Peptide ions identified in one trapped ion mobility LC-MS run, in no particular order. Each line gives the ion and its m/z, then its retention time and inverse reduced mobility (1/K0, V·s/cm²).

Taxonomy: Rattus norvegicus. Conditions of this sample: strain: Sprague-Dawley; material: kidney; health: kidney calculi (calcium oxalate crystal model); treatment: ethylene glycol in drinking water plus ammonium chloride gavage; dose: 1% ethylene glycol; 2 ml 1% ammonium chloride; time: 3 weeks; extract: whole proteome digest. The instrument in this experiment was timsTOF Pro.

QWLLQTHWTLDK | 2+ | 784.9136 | 65.5 min | 1.102
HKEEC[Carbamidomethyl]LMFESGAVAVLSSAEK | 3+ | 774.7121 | 62.5 min | 1.066
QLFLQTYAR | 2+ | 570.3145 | 48.3 min | 0.912
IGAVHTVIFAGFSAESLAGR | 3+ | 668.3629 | 71.6 min | 0.881
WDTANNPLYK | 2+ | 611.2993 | 37.5 min | 0.950
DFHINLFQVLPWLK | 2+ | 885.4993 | 85.4 min | 1.125
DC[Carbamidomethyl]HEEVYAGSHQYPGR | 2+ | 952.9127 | 13.8 min | 1.109
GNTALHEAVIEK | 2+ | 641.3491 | 19.5 min | 1.004
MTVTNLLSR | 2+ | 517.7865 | 49.1 min | 0.874
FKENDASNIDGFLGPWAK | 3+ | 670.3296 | 68.8 min | 0.915
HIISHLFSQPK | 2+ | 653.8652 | 26.4 min | 1.017
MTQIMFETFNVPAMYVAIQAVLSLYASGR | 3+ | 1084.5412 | 89.9 min | 1.131
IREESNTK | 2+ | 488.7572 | 4.3 min | 0.838
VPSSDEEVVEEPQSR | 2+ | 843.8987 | 21.0 min | 1.051
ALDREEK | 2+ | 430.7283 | 6.3 min | 0.840
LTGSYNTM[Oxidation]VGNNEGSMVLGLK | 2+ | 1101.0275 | 56.0 min | 1.234
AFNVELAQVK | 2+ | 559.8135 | 47.0 min | 0.911
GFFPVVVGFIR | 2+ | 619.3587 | 81.5 min | 0.936
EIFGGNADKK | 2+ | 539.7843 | 11.0 min | 0.910
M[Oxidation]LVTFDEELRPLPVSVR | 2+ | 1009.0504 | 70.2 min | 1.253
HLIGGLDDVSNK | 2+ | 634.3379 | 29.3 min | 0.970
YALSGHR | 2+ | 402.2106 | 8.1 min | 0.788
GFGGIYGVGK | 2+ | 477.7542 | 38.9 min | 0.843
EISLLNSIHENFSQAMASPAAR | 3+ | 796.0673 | 74.1 min | 0.971
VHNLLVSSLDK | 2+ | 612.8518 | 35.2 min | 0.954
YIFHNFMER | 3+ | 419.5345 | 45.4 min | 0.764
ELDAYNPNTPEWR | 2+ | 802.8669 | 56.2 min | 1.046
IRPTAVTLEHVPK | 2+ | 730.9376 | 25.9 min | 1.049
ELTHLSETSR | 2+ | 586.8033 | 11.3 min | 0.936
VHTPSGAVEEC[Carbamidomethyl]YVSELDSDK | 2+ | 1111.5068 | 42.3 min | 1.244
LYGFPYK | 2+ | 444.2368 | 45.2 min | 0.815
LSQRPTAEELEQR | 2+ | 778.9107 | 16.5 min | 1.050
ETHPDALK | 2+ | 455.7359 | 7.7 min | 0.812
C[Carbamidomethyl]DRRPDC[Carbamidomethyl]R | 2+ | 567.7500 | 4.5 min | 0.868
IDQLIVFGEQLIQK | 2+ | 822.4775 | 80.1 min | 1.164
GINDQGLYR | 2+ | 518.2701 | 21.9 min | 0.869
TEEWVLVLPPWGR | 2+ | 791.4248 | 81.5 min | 1.045
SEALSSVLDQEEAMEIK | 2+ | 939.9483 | 64.8 min | 1.169
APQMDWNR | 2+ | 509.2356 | 23.9 min | 0.842
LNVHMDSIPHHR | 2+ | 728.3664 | 16.9 min | 1.042
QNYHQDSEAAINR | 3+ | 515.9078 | 8.8 min | 0.807
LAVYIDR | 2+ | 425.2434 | 32.3 min | 0.798
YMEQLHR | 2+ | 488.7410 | 11.5 min | 0.833
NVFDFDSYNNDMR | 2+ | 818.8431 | 59.3 min | 1.053
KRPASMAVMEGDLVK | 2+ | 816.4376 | 29.9 min | 1.081
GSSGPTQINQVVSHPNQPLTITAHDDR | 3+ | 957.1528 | 41.1 min | 1.113
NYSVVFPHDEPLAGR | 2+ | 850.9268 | 47.9 min | 1.121
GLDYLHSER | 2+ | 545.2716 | 20.7 min | 0.920
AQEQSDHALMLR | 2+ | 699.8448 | 20.4 min | 1.031
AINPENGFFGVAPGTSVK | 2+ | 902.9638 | 66.2 min | 1.152
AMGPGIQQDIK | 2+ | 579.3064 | 27.2 min | 0.934
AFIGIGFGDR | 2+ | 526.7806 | 60.2 min | 0.870
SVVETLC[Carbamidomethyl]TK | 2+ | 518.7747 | 22.4 min | 0.862
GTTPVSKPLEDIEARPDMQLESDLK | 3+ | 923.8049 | 56.4 min | 1.067
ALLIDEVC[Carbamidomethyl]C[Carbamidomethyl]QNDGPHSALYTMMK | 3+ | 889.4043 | 69.7 min | 1.028
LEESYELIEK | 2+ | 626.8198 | 38.7 min | 0.949
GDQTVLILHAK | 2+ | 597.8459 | 31.3 min | 0.979
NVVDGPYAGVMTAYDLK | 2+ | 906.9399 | 66.9 min | 1.135
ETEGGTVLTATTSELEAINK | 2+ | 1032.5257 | 67.8 min | 1.213
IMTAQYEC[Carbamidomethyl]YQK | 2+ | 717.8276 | 25.1 min | 1.038
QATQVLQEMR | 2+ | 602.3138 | 29.3 min | 0.928
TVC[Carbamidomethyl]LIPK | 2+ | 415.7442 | 33.7 min | 0.784
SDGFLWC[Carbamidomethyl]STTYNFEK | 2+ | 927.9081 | 70.6 min | 1.143
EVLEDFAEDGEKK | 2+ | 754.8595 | 31.9 min | 1.062
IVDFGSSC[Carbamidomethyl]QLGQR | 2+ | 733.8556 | 37.5 min | 1.004